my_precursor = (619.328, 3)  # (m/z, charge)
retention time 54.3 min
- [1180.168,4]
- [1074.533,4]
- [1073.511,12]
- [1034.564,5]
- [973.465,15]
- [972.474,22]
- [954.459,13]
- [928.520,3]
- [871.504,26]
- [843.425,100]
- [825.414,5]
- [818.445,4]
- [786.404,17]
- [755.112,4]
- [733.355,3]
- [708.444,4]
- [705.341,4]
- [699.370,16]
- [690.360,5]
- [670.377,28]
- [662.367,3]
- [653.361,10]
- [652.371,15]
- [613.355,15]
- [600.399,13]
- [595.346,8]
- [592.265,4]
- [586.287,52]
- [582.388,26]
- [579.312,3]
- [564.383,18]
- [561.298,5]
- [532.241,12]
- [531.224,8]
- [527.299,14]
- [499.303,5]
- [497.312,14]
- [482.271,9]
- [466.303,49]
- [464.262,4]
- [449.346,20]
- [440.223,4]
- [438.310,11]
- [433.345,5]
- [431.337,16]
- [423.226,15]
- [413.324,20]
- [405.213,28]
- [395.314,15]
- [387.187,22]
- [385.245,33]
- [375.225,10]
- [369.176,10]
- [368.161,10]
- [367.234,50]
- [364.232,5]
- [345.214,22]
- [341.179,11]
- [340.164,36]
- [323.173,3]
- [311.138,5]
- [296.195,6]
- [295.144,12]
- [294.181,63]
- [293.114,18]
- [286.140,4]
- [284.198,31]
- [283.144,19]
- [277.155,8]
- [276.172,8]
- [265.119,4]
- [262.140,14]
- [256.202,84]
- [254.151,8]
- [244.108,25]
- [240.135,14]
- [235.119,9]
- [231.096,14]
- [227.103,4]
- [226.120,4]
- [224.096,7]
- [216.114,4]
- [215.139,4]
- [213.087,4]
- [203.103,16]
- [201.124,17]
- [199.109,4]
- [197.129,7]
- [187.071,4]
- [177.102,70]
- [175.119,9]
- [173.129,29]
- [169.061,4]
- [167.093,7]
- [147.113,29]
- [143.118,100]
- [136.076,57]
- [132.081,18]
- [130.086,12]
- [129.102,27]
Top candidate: (+57.02)-ILTVEGLTEGSLYEFK (moderate)
Matched peaks: y1-H2O 129.102, y1-NH3 130.086, imm. Y 136.076, a1 143.118, y1 147.113, internal EG-H2O 169.061, internal TV-CO 173.129, internal EG 187.071, internal LT-H2O 197.129, internal TV 201.124, internal TE-CO 203.103, internal TE-H2O 213.087, internal LT 215.139, internal TE 231.096, a2 256.202, internal YE-CO 265.119, y2-H2O 276.172, y2-NH3 277.155, b2 284.198, internal VEG 286.140, internal YE 293.114, y2 294.181, b3-H2O 367.234, b3 385.245, internal TVEG 387.187, y3-H2O 405.213, y3 423.226, b4-H2O 466.303, y4 586.287, b5-H2O 595.346, b5 613.355, b6-H2O 652.371, b6 670.377, y5 699.370, y6 786.404, y7-H2O 825.414, y7 843.425, y8-H2O 954.459, y8 972.474, y9 1073.511

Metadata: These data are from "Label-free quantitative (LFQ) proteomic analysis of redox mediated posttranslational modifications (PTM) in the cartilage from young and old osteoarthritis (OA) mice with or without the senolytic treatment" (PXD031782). Species sampled: Mus musculus. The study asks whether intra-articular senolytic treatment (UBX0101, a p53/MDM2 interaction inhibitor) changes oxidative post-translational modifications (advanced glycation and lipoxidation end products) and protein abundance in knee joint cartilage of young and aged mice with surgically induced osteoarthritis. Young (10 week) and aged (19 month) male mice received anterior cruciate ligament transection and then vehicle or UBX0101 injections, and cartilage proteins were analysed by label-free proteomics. Conditions of this sample: strain: C57BL/6; material: knee joint cartilage; health: osteoarthritis (anterior cruciate ligament transection). The enzyme used for digestion was trypsin. For these measurements the instrument was Q Exactive HF.